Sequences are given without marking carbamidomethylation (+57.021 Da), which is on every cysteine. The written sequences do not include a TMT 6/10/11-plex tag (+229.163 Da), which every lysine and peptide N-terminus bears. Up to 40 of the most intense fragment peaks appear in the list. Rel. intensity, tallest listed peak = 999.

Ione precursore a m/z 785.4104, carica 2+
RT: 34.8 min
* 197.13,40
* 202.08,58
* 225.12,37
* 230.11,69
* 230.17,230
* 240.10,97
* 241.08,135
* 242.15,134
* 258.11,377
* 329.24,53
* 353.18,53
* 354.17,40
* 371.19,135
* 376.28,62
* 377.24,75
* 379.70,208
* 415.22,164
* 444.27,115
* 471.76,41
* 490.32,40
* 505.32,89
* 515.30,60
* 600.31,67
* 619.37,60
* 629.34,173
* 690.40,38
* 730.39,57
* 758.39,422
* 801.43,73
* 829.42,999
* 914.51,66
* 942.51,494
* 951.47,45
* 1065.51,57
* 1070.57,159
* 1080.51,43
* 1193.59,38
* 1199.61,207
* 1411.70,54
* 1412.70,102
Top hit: FIEAMEDEK
Match confidence: leaning
Observed mass: 1568.806 Da
Identified fragments: y1 +K at 376.28, y2 +E at 505.32, y6 at 951.47, y7 +E at 1080.51, y8 +I at 1193.59, b1 +F at 377.24, b2 +I at 490.32, b3 +E at 619.37, b4 +A at 690.40, b7 +MED at 1065.51, cleaved tag at 230.17

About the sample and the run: The biological source of the sample is Chryseobacterium sp. P567. Conditions of this sample: strain: WX1; material: cells; time: 24 h; medium: doxycycline degradation medium. The proteins were cleaved with trypsin. For these measurements the instrument was Orbitrap Exploris 480 and fragmentation was done by HCD.